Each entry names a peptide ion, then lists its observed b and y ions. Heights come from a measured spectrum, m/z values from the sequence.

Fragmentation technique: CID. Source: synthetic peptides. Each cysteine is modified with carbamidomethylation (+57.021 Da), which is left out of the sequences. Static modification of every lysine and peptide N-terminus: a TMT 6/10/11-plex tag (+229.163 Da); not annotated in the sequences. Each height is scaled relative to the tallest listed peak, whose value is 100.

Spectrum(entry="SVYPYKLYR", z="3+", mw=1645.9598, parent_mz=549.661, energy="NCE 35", peaks=[
    (175.1190,15,"y1+"),
    (317.2022,9,"b1+"),
    (338.1823,5,"y2+"),
    (404.7657,2,"y4++"),
    (416.2707,20,"b2+"),
    (451.2664,4,"y3+"),
    (486.2974,1,"y5++"),
    (534.8238,13,"y6++"),
    (579.3340,29,"b3+"),
    (598.8576,66,"b6++"),
    (616.3555,20,"y7++"),
    (655.3997,87,"b7++"),
    (665.8896,19,"y8++"),
    (736.9313,100,"b8++"),
    (808.5242,2,"y4+"),
    (839.4501,2,"b5+"),
    (971.5876,1,"y5+"),
    (1068.6404,9,"y6+"),
    (1231.7036,2,"y7+")
])

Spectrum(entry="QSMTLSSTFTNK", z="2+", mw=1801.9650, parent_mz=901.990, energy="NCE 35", peaks=[
    (358.2288,31,"b1+"),
    (376.2757,43,"y1+"),
    (445.2608,46,"b2+"),
    (490.3187,24,"y2+"),
    (507.2769,5,"y7++"),
    (563.8189,3,"y8++"),
    (576.3013,38,"b3+"),
    (591.3663,48,"y3+"),
    (614.3428,6,"y9++"),
    (677.3490,53,"b4+"),
    (679.8630,5,"y10++"),
    (723.3790,3,"y11++"),
    (738.4348,25,"y4+"),
    (790.4330,65,"b5+"),
    (839.4824,55,"y5+"),
    (877.4651,42,"b6+"),
    (926.5145,61,"y6+"),
    (964.4971,14,"b7+"),
    (1013.5465,100,"y7+"),
    (1065.5448,20,"b8+"),
    (1126.6306,49,"y8+"),
    (1212.6132,13,"b9+"),
    (1227.6782,48,"y9+"),
    (1313.6609,15,"b10+"),
    (1358.7188,21,"y10+"),
    (1427.7039,27,"b11+"),
    (1445.7507,57,"y11+")
])

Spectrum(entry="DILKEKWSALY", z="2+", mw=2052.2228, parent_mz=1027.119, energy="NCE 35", peaks=[
    (345.1971,14,"b1+"),
    (458.2812,8,"b2+"),
    (529.3365,2,"b5++"),
    (571.3653,9,"b3+"),
    (639.3137,1,"y5+"),
    (707.9655,40,"b6++"),
    (741.9397,6,"y8++"),
    (798.4817,9,"y9++"),
    (801.0051,41,"b7++"),
    (844.5211,66,"b8++"),
    (855.0237,74,"y10++"),
    (880.0397,100,"b9++"),
    (928.6232,24,"b4+"),
    (936.5817,97,"b10++"),
    (996.5716,31,"y6+"),
    (1057.6658,27,"b5+"),
    (1125.6141,17,"y7+"),
    (1414.9237,6,"b6+"),
    (1482.8721,10,"y8+"),
    (1595.9562,6,"y9+"),
    (1601.0029,2,"b7+"),
    (1688.0350,2,"b8+"),
    (1709.0402,7,"y10+")
])

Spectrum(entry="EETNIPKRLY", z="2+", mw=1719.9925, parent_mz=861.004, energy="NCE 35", peaks=[
    (359.2128,15,"b1+"),
    (451.2664,5,"y3+"),
    (453.2921,3,"y5++"),
    (488.2554,25,"b2+"),
    (509.8342,2,"y6++"),
    (566.8557,3,"y7++"),
    (589.3031,12,"b3+"),
    (617.3795,43,"y8++"),
    (635.8740,8,"b7++"),
    (681.9008,50,"y9++"),
    (703.3460,62,"b4+"),
    (713.9246,77,"b8++"),
    (770.4666,37,"b9++"),
    (808.5242,5,"y4+"),
    (816.4301,61,"b5+"),
    (905.5770,100,"y5+"),
    (913.4828,1,"b6+"),
    (1018.6611,21,"y6+"),
    (1132.7040,15,"y7+"),
    (1233.7517,35,"y8+"),
    (1270.7407,7,"b7+"),
    (1362.7943,19,"y9+")
])